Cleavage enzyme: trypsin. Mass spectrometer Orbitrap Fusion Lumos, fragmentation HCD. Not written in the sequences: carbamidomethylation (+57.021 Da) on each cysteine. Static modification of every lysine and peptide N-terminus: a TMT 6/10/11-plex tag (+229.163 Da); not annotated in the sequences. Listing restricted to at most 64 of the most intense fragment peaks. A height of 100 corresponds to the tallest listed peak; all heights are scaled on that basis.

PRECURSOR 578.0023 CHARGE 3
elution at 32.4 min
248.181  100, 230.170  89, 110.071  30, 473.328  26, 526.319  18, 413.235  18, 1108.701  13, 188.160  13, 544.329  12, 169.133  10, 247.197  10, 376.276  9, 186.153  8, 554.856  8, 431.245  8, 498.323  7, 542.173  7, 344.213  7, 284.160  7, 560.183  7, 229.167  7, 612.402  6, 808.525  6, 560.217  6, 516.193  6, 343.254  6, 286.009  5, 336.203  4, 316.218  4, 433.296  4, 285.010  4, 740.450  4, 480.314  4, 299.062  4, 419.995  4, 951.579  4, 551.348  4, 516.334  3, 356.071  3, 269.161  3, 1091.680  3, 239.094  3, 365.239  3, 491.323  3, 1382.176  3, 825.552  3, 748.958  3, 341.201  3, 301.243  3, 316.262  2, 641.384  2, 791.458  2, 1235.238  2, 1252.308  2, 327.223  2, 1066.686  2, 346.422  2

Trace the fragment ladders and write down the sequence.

In neutral form, the 3+ precursor at m/z 578.0023 has a mass of 1730.985 Da.

Starting from water plus a proton (19.018), the y series reads from the C-terminus:
y1 376.276: +357.258 = K(+229.16)
y2 473.328: +97.052 = P
y(n) 825.552: +352.224 = an open gap
How far from the last y ion to MH+? 906.44 = an open gap

The b ladder begins at 1.007 (a proton) and is read from the N-terminus:
b1 344.213: +343.206 = N with the terminal +229.16
b2 431.245: +87.032 = S
b3 544.329: +113.084 = L/I
b4 641.384: +97.055 = P
b5 740.450: +99.066 = V

The complement of y 825.552 lies 167.00 from b 740.450: S(+79.97)

Together the steps give NSLPVS[+79.9663]{352.224}PK, with each open stretch written as its mass. Read L as L or I.

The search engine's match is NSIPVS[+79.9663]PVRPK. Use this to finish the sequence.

352.224 Da is PVR, whose residues add up to 352.222.
The peptide's calculated mass is 1730.985 Da.

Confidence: 0.98
Peak labels: 230.17: intact tag, 316.22: a1, 344.21: b1, 376.28: y1, 413.24: b2-H2O, 431.25: b2, 473.33: y2, 516.33: a3, 526.32: b3-H2O, 544.33: b3, 612.40: y3-NH3, 641.38: b4, 740.45: b5, 808.53: y5-NH3, 825.55: y5